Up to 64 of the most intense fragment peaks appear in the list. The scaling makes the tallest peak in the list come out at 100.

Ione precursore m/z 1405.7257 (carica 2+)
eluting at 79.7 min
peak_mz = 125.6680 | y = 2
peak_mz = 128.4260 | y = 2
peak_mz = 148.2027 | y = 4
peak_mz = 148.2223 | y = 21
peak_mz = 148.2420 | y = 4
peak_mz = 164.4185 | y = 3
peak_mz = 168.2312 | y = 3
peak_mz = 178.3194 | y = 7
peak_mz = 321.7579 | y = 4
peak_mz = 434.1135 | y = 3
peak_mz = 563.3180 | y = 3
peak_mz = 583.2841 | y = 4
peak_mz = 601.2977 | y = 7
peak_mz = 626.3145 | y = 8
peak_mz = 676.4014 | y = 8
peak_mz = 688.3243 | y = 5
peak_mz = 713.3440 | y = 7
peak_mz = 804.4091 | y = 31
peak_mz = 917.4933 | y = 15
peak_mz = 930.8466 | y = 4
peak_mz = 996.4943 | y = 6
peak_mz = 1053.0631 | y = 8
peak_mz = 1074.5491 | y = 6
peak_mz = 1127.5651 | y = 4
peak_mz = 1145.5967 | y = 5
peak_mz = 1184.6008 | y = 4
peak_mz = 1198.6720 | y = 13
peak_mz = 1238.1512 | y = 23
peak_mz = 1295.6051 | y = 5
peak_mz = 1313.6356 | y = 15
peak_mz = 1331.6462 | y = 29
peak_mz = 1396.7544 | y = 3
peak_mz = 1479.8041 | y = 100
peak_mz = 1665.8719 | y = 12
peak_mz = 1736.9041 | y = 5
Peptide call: SFTPSVSPSALAGEPPSPAILPTEATTGK
Confidence: 0.90
Formula: C125H200N30O43
Calculated mass: 2809.4386 Da
Precursor error: -0.6 ppm
Bonds covered: 8 of 28
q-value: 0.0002
Neutral mass: 2809.437 Da
Peptide ends: one end was not made by the enzyme
Residues the ladder does not order: S1-T3, P4-S7, P8-L11, G13-E14, P15-S17, P18-I20, P22-K29
Matched peaks: 563.3180 (int(PPSPAI)), 601.2977 (b6-H2O), 688.3243 (b7-H2O), 804.4091 (y8), 917.4933 (y9), 1053.0631 (y22²⁺), 1074.5491 (b11), 1127.5651 (b12-H2O), 1184.6008 (b13-H2O), 1198.6720 (y12), 1238.1512 (y26²⁺), 1313.6356 (b14-H2O), 1331.6462 (b14), 1479.8041 (y15), 1665.8719 (y17), 1736.9041 (y18)

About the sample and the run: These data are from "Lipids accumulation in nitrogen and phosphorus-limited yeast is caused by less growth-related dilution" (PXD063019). The study covers Yarrowia lipolytica and Rhodotorula toruloides. Sample details: strain: IFO0880; material: cells; method: label-free data-dependent acquisition, Orbitrap Fusion Lumos. Proteins were cut into peptides with trypsin. Fragmentation mode: HCD.